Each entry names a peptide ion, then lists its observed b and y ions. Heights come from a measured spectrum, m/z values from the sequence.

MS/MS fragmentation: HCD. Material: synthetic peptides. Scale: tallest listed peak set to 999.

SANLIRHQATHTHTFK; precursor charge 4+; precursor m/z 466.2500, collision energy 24
147.113;44 <y1+>
159.076;165 <b2+>
266.648;13 <y4++>
273.119;42 <b3+>
294.181;6 <y2+>
317.171;32 <y5++>
328.198;8 <b6++>
385.701;7 <y6++>
386.203;27 <b4+>
395.229;21 <y3+>
396.727;18 <b7++>
403.204;7 <y10+++>
410.555;18 <b11+++>
436.225;8 <y7++>
444.237;19 <b12+++>
455.237;100 <y11+++>
460.757;43 <b8++>
471.743;27 <y8++>
489.924;9 <b13+++>
492.932;223 <y12+++>
496.275;18 <b9++>
523.606;11 <b14+++>
530.627;180 <y13+++>
532.288;22 <y4+>
535.773;22 <y9++>
568.641;999 <y14+++>
572.629;40 <b15+++>
592.320;162 <y15+++>
604.302;24 <y10++>
633.336;27 <y5+>
665.852;8 <b12++>
682.353;7 <y11++>
738.895;28 <y12++>
770.394;15 <y6+>
792.448;7 <b7+>
795.437;8 <y13++>
871.442;11 <y7+>

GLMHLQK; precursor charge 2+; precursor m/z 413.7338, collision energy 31
147.113;640 <y1+>
171.113;461 <b2+>
263.161;202 <y4++>
275.171;247 <y2+>
328.681;588 <y5++>
385.223;168 <y6++>
388.255;431 <y3+>
439.212;238 <b4+>
525.314;851 <y4+>
552.296;341 <b5+>
656.355;999 <y5+>
680.355;137 <b6+>

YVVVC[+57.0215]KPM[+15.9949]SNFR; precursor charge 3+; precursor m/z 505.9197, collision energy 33
175.119;114 <y1+>
263.139;516 <b2+>
322.187;17 <y2+>
362.207;56 <b3+>
384.179;91 <y6++>
436.230;18 <y3+>
448.226;255 <y7++>
523.262;145 <y4+>
528.242;592 <y8++>
577.776;386 <y9++>
627.310;610 <y10++>
670.298;39 <y5+>
676.844;79 <y11++>
767.350;999 <y6+>
895.445;155 <y7+>
1055.476;177 <y8+>
1154.545;19 <y9+>

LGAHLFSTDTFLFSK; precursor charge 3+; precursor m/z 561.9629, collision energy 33
147.113;601 <y1+>
171.113;484 <b2+>
234.145;765 <y2+>
242.150;259 <b3+>
379.209;507 <b4+>
381.213;951 <y3+>
492.293;430 <b5+>
494.297;999 <y4+>
639.361;675 <b6+>
641.366;738 <y5+>
726.393;243 <b7+>
742.413;623 <y6+>
857.440;377 <y7+>
942.468;253 <b9+>
1043.516;236 <b10+>

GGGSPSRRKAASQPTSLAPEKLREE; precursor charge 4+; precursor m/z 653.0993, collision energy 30
115.050;9 <b2+>
148.060;21 <y1+>
259.104;9 <b4+>
337.695;41 <y5++>
378.199;11 <b8++>
402.217;14 <y6++>
414.222;17 <b13+++>
433.204;35 <y3+>
446.573;27 <b14+++>
450.743;999 <y7++>
480.255;93 <b15+++>
486.261;232 <y8++>
499.935;9 <y13+++>
509.266;113 <b16+++>
542.803;30 <y9++>
546.288;121 <y4+>
546.961;88 <b17+++>
570.640;101 <b18+++>
586.320;25 <y10++>
620.829;297 <b13++>
674.383;164 <y5+>
685.370;22 <y12++>
719.879;59 <b15++>
726.398;14 <b22+++>
749.399;38 <y13++>
755.391;124 <b8+>
763.395;418 <b16++>
803.426;120 <y6+>
819.937;486 <b17++>
821.446;50 <b24+++>
855.456;696 <b18++>
900.479;931 <y7+>
968.503;40 <b20++>
971.516;119 <y8+>
1084.600;23 <y9+>
1171.632;43 <y10+>

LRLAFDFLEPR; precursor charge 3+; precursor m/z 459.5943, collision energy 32
136.589;8 <y2++>
175.119;145 <y1+>
192.142;1 <b3++>
227.660;7 <b4++>
257.653;16 <y4++>
270.192;58 <b2+>
272.172;999 <y2+>
301.195;5 <b5++>
331.187;12 <y5++>
358.708;25 <b6++>
383.277;36 <b3+>
401.214;344 <y3+>
432.242;5 <b7++>
454.314;247 <b4+>
514.298;517 <y4+>
601.382;129 <b5+>
632.346;13 <y10++>
661.367;180 <y5+>
716.409;867 <b6+>
776.394;63 <y6+>
863.477;211 <b7+>
923.462;4 <y7+>
976.561;13 <b8+>

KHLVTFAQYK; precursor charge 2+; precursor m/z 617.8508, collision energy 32
147.113;189 <y1+>
266.161;284 <b2+>
310.176;318 <y2+>
379.245;170 <b3+>
399.237;24 <b7++>
438.235;101 <y3+>
463.266;34 <b8++>
478.314;98 <b4+>
509.272;155 <y4+>
544.798;32 <b9++>
553.803;999 <y9++>
579.361;31 <b5+>
656.340;158 <y5+>
726.430;35 <b6+>
757.388;391 <y6+>
856.456;711 <y7+>
925.525;130 <b8+>
969.540;851 <y8+>
1088.589;50 <b9+>
1106.599;177 <y9+>

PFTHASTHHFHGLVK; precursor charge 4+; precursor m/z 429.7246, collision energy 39
147.113;999 <y1+>
242.121;255 <b4++>
245.128;278 <b2+>
246.181;410 <y2+>
277.176;106 <y5++>
277.640;49 <b5++>
321.156;42 <b6++>
346.176;149 <b3+>
359.265;67 <y3+>
416.287;386 <y4+>
419.240;155 <y7++>
434.204;63 <b11+++>
440.209;56 <b8++>
453.211;44 <b12+++>
457.574;54 <y12+++>
483.235;229 <b4+>
487.770;71 <y8++>
491.257;42 <y13+++>
508.738;187 <b9++>
553.346;300 <y5+>
554.272;120 <b5+>
582.273;109 <b10++>
617.328;84 <y11++>
641.304;66 <b6+>
700.414;212 <y6+>
742.352;98 <b7+>
837.473;116 <y7+>
879.411;155 <b8+>
1016.470;48 <b9+>

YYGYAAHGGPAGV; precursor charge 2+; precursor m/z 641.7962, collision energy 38
118.086;242 <y1+>
175.108;409 <y2+>
246.145;49 <y3+>
327.134;562 <b2+>
343.198;357 <y4+>
384.155;584 <b3+>
400.219;247 <y5+>
450.222;21 <y10++>
457.241;181 <y6+>
519.227;61 <b10++>
547.219;29 <b4+>
583.257;26 <b12++>
594.299;999 <y7+>
618.256;42 <b5+>
665.337;327 <y8+>
689.293;24 <b6+>
736.374;379 <y9+>
826.352;27 <b7+>
883.373;37 <b8+>
899.437;144 <y10+>
940.395;115 <b9+>
956.458;868 <y11+>
1108.485;21 <b11+>
1119.522;157 <y12+>
1165.506;20 <b12+>

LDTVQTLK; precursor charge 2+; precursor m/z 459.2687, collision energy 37
147.113;645 <y1+>
229.118;862 <b2+>
260.197;491 <y2+>
294.689;11 <y5++>
330.166;136 <b3+>
361.245;999 <y3+>
429.234;10 <b4+>
489.303;744 <y4+>
588.372;463 <y5+>
658.341;15 <b6+>
689.419;904 <y6+>
804.446;813 <y7+>

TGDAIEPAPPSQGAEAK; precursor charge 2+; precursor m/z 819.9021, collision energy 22
147.113;16 <y1+>
159.076;6 <b2+>
218.150;26 <y2+>
274.103;70 <b3+>
345.140;249 <b4+>
347.193;16 <y3+>
418.230;4 <y4+>
442.727;53 <y9++>
458.225;319 <b5+>
475.251;27 <y5+>
478.246;9 <y10++>
526.772;75 <y11++>
587.267;574 <b6+>
591.293;76 <y12++>
603.310;13 <y6+>
647.836;14 <y13++>
683.354;11 <y14++>
684.320;18 <b7+>
690.342;7 <y7+>
740.868;5 <y15++>
755.357;183 <b8+>
769.378;3 <y16++>
787.394;27 <y8+>
852.410;10 <b9+>
884.447;384 <y9+>
949.463;2 <b10+>
955.484;36 <y10+>
1036.495;5 <b11+>
1052.537;999 <y11+>
1164.553;21 <b12+>
1181.580;279 <y12+>
1221.575;2 <b13+>
1292.612;4 <b14+>
1294.664;31 <y13+>
1365.701;2 <y14+>
1421.654;6 <b15+>
1492.691;6 <b16+>

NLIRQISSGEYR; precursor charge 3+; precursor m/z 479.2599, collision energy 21
175.119;12 <y1+>
228.134;133 <b2+>
306.143;44 <y5++>
313.193;38 <b5++>
338.182;51 <y2+>
341.218;21 <b3+>
349.659;32 <y6++>
369.735;38 <b6++>
413.251;40 <b7++>
467.225;40 <y3+>
524.246;93 <y4+>
548.281;182 <y9++>
604.823;999 <y10++>
611.278;231 <y5+>
625.378;106 <b5+>
661.365;85 <y11++>
698.310;237 <y6+>
738.462;38 <b6+>
811.394;10 <y7+>
825.494;11 <b7+>

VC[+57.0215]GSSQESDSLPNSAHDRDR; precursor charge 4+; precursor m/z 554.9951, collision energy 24
175.119;23 <y1+>
260.106;50 <b2+>
317.128;6 <b3+>
356.504;121 <y9+++>
394.199;11 <y10+++>
404.160;44 <b4+>
423.209;6 <y11+++>
428.705;8 <y7++>
446.247;7 <y3+>
461.552;10 <y12+++>
485.726;16 <y8++>
490.562;43 <y13+++>
491.192;27 <b5+>
534.253;999 <y9++>
590.794;76 <y10++>
619.250;92 <b6+>
634.311;291 <y11++>
653.291;22 <y18+++>
691.824;304 <y12++>
706.635;18 <y19+++>
735.340;400 <y13++>
748.293;59 <b7+>
799.861;127 <y14++>
950.352;16 <b9+>
1037.384;33 <b10+>

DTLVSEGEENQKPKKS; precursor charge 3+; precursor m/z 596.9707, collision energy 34
106.050;11 <y1+>
217.082;349 <b2+>
234.145;135 <y2+>
330.166;212 <b3+>
362.240;24 <y3+>
415.248;10 <y7++>
429.234;56 <b4+>
459.293;228 <y4+>
479.769;22 <y8++>
516.266;9 <b5+>
544.291;21 <y9++>
572.801;226 <y10++>
587.388;50 <y5+>
637.323;137 <y11++>
645.309;4 <b6+>
680.839;999 <y12++>
715.446;16 <y6+>
730.373;482 <y13++>
786.915;172 <y14++>
829.489;38 <y7+>
831.373;5 <b8+>
837.439;3 <y15++>
842.431;3 <b15++>
958.532;36 <y8+>
1087.574;8 <y9+>
1144.596;42 <y10+>
1273.638;6 <y11+>
1360.670;8 <y12+>